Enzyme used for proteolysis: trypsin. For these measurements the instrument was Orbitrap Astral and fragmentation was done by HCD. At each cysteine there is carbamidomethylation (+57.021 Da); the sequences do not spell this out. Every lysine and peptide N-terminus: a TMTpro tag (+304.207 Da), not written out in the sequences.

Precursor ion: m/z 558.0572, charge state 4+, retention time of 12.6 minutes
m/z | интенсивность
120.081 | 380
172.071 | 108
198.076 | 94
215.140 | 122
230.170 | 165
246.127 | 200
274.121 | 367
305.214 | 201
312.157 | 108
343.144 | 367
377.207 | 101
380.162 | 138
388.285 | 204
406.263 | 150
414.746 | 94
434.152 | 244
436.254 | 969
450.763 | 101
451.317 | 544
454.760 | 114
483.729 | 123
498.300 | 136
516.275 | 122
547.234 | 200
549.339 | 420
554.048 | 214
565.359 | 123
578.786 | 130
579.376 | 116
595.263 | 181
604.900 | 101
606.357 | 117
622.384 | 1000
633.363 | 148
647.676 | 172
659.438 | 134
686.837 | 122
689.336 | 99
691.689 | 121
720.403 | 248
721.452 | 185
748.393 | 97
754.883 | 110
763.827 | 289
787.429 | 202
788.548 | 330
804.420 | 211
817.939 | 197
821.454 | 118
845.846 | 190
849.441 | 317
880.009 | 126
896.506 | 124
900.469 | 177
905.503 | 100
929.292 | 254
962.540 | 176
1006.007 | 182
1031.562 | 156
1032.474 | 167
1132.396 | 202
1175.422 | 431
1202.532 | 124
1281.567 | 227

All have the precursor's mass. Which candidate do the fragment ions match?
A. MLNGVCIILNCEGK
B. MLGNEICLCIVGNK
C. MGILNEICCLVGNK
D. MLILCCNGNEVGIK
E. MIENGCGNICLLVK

B fits best. A count of matched b and y ions gives 4 for A, 10 for B, 7 for C, 3 for D and 4 for E.

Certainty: 99%
Interpreted peaks: 305.214 = intact tag, 434.152 = internal-CLC, 436.254 = b1, 451.317 = y1, 547.234 = internal-ICLC, 549.339 = b2, 565.359 = y2, 606.357 = b3, 622.384 = y3, 720.403 = b4, 721.452 = y4, 821.454 = a5, 849.441 = b5, 962.540 = b6